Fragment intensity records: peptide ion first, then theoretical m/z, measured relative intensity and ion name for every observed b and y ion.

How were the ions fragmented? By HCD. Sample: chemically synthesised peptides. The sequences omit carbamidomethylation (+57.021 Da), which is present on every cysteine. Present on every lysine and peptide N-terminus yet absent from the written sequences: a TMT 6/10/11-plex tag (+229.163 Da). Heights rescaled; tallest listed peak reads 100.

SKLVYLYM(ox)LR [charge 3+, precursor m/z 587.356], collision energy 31
175.119,59 <y1>
288.203,9 <y2>
317.202,8 <b1>
337.734,16 <b2 2+>
394.276,42 <b3 2+>
443.810,100 <b4 2+>
525.342,51 <b5 2+>
581.884,93 <b6 2+>
598.302,6 <y4>
663.415,65 <b7 2+>
711.386,8 <y5>
722.433,8 <y9 2+>
736.933,58 <b8 2+>
793.475,20 <b9 2+>
874.449,32 <y6>
973.518,9 <y7>

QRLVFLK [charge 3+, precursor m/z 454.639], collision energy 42
120.081,67 <F immonium>
257.669,55 <b2 2+>
314.211,11 <b3 2+>
358.229,31 <b1>
363.745,14 <b4 2+>
376.276,100 <y1>
437.279,17 <b5 2+>
489.360,65 <y2>
493.821,6 <b6 2+>
514.330,7 <b2>
627.414,3 <b3>
636.428,47 <y3>
726.482,4 <b4>
735.497,12 <y4>
848.581,8 <y5>
873.551,6 <b5>
986.635,2 <b6>

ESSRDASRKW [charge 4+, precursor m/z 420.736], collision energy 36
205.097,18 <y1>
345.193,19 <b4 2+>
359.213,66 <b1>
373.530,10 <b8 3+>
402.706,63 <b5 2+>
403.248,31 <y4 2+>
438.225,17 <b6 2+>
438.766,100 <y5 2+>
441.244,38 <y9 3+>
446.245,96 <b2>
481.741,30 <b7 2+>
492.616,7 <b9 3+>
496.280,83 <y6 2+>
533.277,37 <b3>
559.791,15 <b8 2+>
562.355,47 <y2>

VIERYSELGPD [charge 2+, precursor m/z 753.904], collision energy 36
134.045,4 <y1>
231.098,100 <y2>
288.119,59 <y3>
329.239,42 <b1>
401.203,10 <y4>
442.323,12 <b2>
489.285,9 <b6 2+>
553.806,75 <b7 2+>
571.365,19 <b3>
610.348,33 <b8 2+>
638.859,45 <b9 2+>
687.385,52 <b10 2+>
727.466,7 <b4>
936.442,16 <y8>
1065.485,9 <y9>
1106.604,25 <b7>
1178.569,36 <y10>
1219.688,17 <b8>
1276.710,25 <b9>

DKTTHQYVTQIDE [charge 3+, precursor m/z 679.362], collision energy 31
148.060,16 <y1>
263.087,47 <y2>
345.197,4 <b1>
376.171,14 <y3>
521.308,30 <b5 2+>
585.338,57 <b6 2+>
605.278,7 <y5>
666.869,84 <b7 2+>
716.403,100 <b8 2+>
766.927,47 <b9 2+>
830.957,84 <b10 2+>
887.499,11 <b11 2+>
945.012,11 <b12 2+>